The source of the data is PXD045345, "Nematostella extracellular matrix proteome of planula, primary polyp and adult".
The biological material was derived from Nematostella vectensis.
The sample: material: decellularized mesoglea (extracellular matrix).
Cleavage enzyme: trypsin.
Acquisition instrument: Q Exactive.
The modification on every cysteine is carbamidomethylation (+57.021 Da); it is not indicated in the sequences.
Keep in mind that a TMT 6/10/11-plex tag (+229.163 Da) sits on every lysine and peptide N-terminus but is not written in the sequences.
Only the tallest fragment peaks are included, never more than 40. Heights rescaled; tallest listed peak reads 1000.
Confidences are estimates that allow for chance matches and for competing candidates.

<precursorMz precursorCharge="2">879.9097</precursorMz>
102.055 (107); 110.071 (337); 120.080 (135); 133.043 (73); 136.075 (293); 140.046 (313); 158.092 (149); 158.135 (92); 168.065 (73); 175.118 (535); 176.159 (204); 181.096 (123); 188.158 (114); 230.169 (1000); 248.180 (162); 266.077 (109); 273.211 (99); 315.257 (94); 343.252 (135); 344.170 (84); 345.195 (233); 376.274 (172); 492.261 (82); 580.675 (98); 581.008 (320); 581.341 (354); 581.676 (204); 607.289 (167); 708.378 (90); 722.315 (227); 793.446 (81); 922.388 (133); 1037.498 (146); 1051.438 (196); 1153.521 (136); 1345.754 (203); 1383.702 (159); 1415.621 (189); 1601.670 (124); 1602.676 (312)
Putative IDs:
  DFDDAEEIYAWR [99%]
PTMs: only the fixed ones
Molecular formula: C77[13C]4H112N17[15N]O26
Monoisotopic mass: 1757.8100 Da
Precursor error: -2.9 ppm
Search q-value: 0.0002
Fragment matches:
mz,ion
102.055,immonium E
120.080,immonium F
136.075,immonium Y
158.092,y1-NH3+
175.118,y1+
230.169,whole tag
344.170,y2-NH3+
345.195,b1+
492.261,b2+
607.289,b3+
708.378,y5+
722.315,b4+
922.388,b6+
1037.498,y8+
1051.438,b7+